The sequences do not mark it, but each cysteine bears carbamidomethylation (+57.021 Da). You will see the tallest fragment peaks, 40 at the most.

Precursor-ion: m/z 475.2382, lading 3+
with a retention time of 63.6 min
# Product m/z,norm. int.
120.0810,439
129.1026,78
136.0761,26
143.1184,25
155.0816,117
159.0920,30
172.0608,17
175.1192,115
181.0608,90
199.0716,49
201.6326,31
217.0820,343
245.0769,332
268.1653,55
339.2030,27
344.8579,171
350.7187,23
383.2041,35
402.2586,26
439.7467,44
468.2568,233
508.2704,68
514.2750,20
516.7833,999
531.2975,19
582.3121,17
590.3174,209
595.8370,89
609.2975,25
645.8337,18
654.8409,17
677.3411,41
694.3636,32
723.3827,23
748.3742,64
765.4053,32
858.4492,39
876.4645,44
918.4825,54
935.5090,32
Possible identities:
#1 DEFPGLAYEARR (prob. 0.99)
Mods: none
Chemical formula: C63H94N18O20
Calculated monoisotopic mass: 1422.6892 Da
Error: +2.5 ppm
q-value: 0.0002
Protein: Protein transport protein sec16 (LOC113494061, A0A7E5VI51)
Location: 1167-1178
Observed mass: 1422.693 Da
Fragment matches: 120.0810 [immonium F], 136.0761 [immonium Y], 155.0816 [PG internal], 175.1192 [y1], 201.6326 [y3^2+], 217.0820 [a2], 245.0769 [b2], 268.1653 [PGL internal], 339.2030 [PGLA internal], 344.8579 [y9^3+], 383.2041 [y6^2+], 402.2586 [y3], 439.7467 [y7^2+], 468.2568 [y8^2+], 508.2704 [y9-NH3^2+], 514.2750 [y4-NH3], 516.7833 [y9^2+], 531.2975 [y4], 590.3174 [y10^2+], 645.8337 [y11-H2O^2+], 654.8409 [y11^2+], 677.3411 [y5-NH3], 694.3636 [y5], 748.3742 [y6-NH3], 765.4053 [y6], 918.4825 [y8-NH3], 935.5090 [y8]

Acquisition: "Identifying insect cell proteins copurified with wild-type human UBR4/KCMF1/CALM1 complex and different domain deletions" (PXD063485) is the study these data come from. Sample source (organism): Trichoplusia ni. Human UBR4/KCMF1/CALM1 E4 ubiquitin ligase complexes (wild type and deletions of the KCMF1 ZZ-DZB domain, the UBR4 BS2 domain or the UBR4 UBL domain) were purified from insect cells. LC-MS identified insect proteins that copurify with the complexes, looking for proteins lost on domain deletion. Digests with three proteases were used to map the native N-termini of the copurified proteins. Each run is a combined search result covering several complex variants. The sample: strain: High Five cells; material: purified recombinant human UBR4/KCMF1/CALM1 complex with copurified insect proteins; extract: HisTrap affinity and size-exclusion purification. Digestion: Asp-N. The instrument in this experiment was Orbitrap Exploris 480; ions were fragmented by HCD.